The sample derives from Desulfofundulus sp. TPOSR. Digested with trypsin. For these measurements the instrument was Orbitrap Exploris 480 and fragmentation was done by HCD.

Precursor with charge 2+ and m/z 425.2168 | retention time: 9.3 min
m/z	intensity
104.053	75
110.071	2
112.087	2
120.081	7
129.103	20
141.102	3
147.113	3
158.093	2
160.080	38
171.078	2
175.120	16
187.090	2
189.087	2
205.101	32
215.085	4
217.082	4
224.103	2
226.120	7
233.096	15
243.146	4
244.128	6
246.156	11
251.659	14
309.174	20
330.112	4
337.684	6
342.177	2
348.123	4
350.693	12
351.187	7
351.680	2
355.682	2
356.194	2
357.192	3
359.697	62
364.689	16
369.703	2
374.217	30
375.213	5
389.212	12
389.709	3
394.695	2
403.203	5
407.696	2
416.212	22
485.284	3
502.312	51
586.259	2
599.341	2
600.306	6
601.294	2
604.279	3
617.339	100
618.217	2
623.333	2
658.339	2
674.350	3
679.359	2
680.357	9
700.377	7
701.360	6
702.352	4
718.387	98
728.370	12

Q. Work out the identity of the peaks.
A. 175.120 = y1 +R, 246.156 = y2 +A, 374.217 = y3 +Q, 502.312 = y4 +K, 251.659 = y4++, 617.339 = y5 +D, 309.174 = y5++, 718.387 = y6 +T, 359.697 = y6++, 233.096 = b2 +MT, 348.123 = b3 +D, 604.279 = b5 +KQ, 158.093 = y1-NH3, 357.192 = y3-NH3, 485.284 = y4-NH3, 243.146 = y4-NH3++, 700.377 = y6-H2O, 701.360 = y6-NH3, 350.693 = y6-H2O++, 351.187 = y6-NH3++, 215.085 = b2-H2O, 330.112 = b3-H2O, 205.101 = a2, 416.212 = p-H2O++, 189.087 = int TD-CO, 217.082 = int TD, 244.128 = int DK, 104.053 = M immonium, 112.087 = R-NH3 immonium

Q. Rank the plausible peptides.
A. MTDKQAR (prob. 99%)

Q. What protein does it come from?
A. Small ribosomal subunit protein uS8 (rpsH, A0A6N7INL5, Desulfofundulus thermobenzoicus), residues 113 to 119; it is shared, with other genes numbering 1.